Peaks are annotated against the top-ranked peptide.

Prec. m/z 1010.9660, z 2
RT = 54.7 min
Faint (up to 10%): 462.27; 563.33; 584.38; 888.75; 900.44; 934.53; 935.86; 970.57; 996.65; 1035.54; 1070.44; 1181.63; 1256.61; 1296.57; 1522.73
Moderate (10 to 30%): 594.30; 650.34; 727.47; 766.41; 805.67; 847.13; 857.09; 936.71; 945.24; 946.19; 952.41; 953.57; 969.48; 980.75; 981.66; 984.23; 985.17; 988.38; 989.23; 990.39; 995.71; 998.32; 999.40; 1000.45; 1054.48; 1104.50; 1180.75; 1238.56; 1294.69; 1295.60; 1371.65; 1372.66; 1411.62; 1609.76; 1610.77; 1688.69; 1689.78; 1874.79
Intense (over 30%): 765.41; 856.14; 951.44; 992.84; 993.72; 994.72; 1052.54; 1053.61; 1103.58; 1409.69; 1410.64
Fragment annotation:
m/z 462.27: y4
m/z 563.33: y5
m/z 650.34: y6
m/z 765.41: y7
m/z 951.44: y8
m/z 1052.54: y9
m/z 1294.69: y11
m/z 1409.69: y12
m/z 1522.73: y13
m/z 1609.76: y14
m/z 805.67: y14++
m/z 856.14: y15++
m/z 727.47: b6
m/z 969.48: b8
m/z 1070.44: b9
m/z 1256.61: b10
m/z 1371.65: b11
m/z 1874.79: b16
m/z 1035.54: y9-NH3
m/z 847.13: y15-H2O++
m/z 594.30: b5-H2O
m/z 1238.56: b10-H2O
m/z 584.38: a5
m/z 766.41: y7 isotope
m/z 1053.61: y9 isotope
m/z 1295.60: y11 isotope
m/z 1410.64: y12 isotope
m/z 1610.77: y14 isotope
Rank 1: FYTSIDNQTWDSTSEVK
Posterior probability: 99%
Mods: none | Theoretical neutral mass: 2019.9062 Da | Intensity explained: 48%

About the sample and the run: The study's record names Streptococcus agalactiae FSL S3-026 and Streptococcus dysgalactiae subsp. equisimilis SK1249. Proteolysis was carried out with trypsin. Expect fragment mass errors of up to 0.5 m/z.